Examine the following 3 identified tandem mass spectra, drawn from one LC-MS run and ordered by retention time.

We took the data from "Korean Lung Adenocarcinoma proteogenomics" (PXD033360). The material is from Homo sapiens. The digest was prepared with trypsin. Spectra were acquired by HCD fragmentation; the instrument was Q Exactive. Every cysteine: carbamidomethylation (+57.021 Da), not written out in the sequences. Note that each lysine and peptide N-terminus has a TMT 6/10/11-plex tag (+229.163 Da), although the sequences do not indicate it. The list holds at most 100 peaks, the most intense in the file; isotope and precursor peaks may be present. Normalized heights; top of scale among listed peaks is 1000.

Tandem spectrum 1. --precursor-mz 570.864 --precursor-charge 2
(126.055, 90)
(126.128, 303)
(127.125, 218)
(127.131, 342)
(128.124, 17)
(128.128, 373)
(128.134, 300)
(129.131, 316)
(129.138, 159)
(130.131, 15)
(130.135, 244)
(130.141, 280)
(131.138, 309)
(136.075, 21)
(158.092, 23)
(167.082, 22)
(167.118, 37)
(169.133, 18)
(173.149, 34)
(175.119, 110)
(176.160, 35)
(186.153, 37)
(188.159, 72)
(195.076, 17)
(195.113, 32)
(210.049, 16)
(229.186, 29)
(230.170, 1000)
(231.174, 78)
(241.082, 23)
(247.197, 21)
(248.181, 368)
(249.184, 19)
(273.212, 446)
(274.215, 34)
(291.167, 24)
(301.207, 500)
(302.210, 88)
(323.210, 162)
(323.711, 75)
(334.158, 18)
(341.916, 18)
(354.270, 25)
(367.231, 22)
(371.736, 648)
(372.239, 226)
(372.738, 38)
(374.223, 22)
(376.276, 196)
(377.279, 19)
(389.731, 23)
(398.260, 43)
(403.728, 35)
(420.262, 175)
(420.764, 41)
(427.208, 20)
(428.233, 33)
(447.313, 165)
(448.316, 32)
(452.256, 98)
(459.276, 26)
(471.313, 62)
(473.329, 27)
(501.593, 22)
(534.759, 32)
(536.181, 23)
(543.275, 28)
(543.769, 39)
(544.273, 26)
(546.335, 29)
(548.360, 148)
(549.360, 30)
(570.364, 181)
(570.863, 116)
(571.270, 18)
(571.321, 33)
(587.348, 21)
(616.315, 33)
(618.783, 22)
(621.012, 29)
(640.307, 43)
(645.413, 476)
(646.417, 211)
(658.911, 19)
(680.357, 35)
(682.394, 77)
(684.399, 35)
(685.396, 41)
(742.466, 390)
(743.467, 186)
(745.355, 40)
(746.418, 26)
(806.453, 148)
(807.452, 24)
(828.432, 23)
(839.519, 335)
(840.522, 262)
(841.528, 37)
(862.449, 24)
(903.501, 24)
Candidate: APPPTAK via the M+1 peak - 0.99
Species: Homo sapiens
Fragment matches: 376.276 is y1 | 447.313 is y2 | 548.360 is y3 | 645.413 is y4 | 323.210 is y4++ | 742.466 is y5 | 371.736 is y5++ | 839.519 is y6 | 420.262 is y6++ | 301.207 is b1 | 398.260 is b2 | 273.212 is a1 | 570.364 is p++ | 167.118 is int PP-CO | 195.113 is int PP | 230.170 is whole tag | 126.128 is tag reporter | 127.125 is tag reporter | 127.131 is tag reporter | 128.124 is tag reporter | 128.128 is tag reporter | 128.134 is tag reporter | 129.131 is tag reporter | 129.138 is tag reporter | 130.131 is tag reporter | 130.135 is tag reporter | 130.141 is tag reporter | 131.138 is tag reporter | 231.174 is whole tag isotope | 274.215 is a1 isotope | 302.210 is b1 isotope | 323.711 is y4++ isotope | 372.239 is y5++ isotope | 372.738 is y5++ 2nd isotope | 377.279 is y1 isotope | 420.764 is y6++ isotope | 448.316 is y2 isotope | 549.360 is y3 isotope | 570.863 is p++ isotope | 646.417 is y4 isotope | 743.467 is y5 isotope | 840.522 is y6 isotope | 841.528 is y6 2nd isotope

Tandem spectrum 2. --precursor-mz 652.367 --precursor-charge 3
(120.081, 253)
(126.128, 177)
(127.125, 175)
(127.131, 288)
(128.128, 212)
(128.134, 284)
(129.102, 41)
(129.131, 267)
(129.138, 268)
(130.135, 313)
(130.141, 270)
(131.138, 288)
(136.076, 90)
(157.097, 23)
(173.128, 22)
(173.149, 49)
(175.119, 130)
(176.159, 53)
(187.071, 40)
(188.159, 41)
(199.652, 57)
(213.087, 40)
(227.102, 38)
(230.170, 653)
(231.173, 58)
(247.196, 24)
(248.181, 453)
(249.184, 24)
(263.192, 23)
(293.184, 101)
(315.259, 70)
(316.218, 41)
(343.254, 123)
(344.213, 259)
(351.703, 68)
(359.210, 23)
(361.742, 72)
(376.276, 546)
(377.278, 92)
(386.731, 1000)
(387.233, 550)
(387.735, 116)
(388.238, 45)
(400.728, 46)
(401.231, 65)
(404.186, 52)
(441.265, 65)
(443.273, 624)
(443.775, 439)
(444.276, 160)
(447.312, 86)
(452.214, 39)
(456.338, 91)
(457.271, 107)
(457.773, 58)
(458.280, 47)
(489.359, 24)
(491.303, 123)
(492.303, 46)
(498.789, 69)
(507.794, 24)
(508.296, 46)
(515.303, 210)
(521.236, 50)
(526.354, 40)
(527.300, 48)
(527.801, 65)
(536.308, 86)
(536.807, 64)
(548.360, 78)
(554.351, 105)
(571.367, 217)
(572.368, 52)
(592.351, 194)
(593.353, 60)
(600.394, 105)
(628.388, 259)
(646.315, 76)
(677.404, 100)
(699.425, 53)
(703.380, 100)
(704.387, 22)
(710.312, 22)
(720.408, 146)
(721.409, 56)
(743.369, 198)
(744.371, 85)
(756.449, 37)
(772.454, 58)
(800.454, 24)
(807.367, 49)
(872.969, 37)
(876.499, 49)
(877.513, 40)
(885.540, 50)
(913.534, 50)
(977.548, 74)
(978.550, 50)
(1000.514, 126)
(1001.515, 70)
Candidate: NPLM(ox)YLTGVQTDK via the M+1 peak - 0.90
Species: Homo sapiens
Fragment matches: 376.276 is y1 | 491.303 is y2 | 592.351 is y3 | 720.408 is y4 | 876.499 is y6 | 344.213 is b1 | 441.265 is b2 | 554.351 is b3 | 703.380 is y4-NH3 | 351.703 is y4-H2O++ | 800.454 is b5-CH4SO | 913.534 is b6-CH4SO | 316.218 is a1 | 526.354 is a3 | 136.076 is immonium Y | 230.170 is whole tag | 126.128 is tag reporter | 127.125 is tag reporter | 127.131 is tag reporter | 128.128 is tag reporter | 128.134 is tag reporter | 129.131 is tag reporter | 129.138 is tag reporter | 130.135 is tag reporter | 130.141 is tag reporter | 131.138 is tag reporter | 231.173 is whole tag isotope | 377.278 is y1 isotope | 492.303 is y2 isotope | 593.353 is y3 isotope | 704.387 is y4-NH3 isotope | 721.409 is y4 isotope

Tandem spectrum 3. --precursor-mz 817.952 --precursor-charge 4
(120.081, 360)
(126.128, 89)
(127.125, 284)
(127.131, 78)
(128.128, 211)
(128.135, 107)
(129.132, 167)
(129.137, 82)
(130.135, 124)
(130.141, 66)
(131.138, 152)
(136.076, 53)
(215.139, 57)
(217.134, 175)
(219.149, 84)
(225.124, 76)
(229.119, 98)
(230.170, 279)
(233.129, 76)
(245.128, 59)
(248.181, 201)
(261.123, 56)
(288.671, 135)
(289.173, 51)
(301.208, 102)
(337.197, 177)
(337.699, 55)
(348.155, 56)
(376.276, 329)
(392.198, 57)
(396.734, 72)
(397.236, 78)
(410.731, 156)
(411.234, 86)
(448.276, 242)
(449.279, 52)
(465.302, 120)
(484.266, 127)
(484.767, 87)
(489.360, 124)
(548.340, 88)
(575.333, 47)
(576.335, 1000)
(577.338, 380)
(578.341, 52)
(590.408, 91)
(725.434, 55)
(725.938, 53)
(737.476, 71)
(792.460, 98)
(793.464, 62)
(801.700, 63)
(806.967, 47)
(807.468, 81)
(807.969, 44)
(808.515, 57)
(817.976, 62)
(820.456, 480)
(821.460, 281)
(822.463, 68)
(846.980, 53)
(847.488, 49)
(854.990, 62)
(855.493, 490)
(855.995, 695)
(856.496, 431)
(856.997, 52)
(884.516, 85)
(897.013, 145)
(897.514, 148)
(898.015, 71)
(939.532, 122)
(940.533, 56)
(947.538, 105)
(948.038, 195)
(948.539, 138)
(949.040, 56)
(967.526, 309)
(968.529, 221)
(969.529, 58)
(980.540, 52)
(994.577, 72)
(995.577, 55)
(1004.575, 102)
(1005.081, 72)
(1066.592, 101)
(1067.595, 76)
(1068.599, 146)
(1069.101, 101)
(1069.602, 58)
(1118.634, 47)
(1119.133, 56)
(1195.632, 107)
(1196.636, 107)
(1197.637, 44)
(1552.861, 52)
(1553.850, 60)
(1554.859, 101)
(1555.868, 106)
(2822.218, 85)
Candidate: AFQPFFVELTM(ox)PYSVIRGEAFTLK via the M+3 peak - 0.99
Species: Homo sapiens
Fragment matches: 376.276 is y1 | 489.360 is y2 | 590.408 is y3 | 737.476 is y4 | 808.515 is y5 | 994.577 is y7 | 725.434 is y11++ | 806.967 is y12++ | 855.493 is y13++ | 301.208 is b1 | 448.276 is b2 | 576.335 is b3 | 820.456 is b5 | 967.526 is b6 | 1066.592 is b7 | 1195.632 is b8 | 846.980 is y13-NH3++ | 548.340 is a3 | 792.460 is a5 | 939.532 is a6 | 215.139 is int LT | 217.134 is int PF-CO | 229.119 is int VE | 233.129 is int PY-CO | 245.128 is int PF | 261.123 is int PY | 348.155 is int PYS | 392.198 is int PFF | 120.081 is immonium F | 136.076 is immonium Y | 230.170 is whole tag | 126.128 is tag reporter | 127.125 is tag reporter | 127.131 is tag reporter | 128.128 is tag reporter | 128.135 is tag reporter | 129.132 is tag reporter | 129.137 is tag reporter | 130.135 is tag reporter | 130.141 is tag reporter | 131.138 is tag reporter | 449.279 is b2 isotope | 577.338 is b3 isotope | 578.341 is b3 2nd isotope | 725.938 is y11++ isotope | 793.464 is a5 isotope | 807.468 is y12++ isotope | 807.969 is y12++ 2nd isotope | 821.460 is b5 isotope | 822.463 is b5 2nd isotope | 847.488 is y13-NH3++ isotope | 855.995 is y13++ isotope | 856.496 is y13++ 2nd isotope | 856.997 is y13++ 3rd isotope | 940.533 is a6 isotope | 968.529 is b6 isotope | 969.529 is b6 2nd isotope | 995.577 is y7 isotope | 1067.595 is b7 isotope | 1068.599 is b7 2nd isotope | 1069.602 is b7 3rd isotope | 1196.636 is b8 isotope | 1197.637 is b8 2nd isotope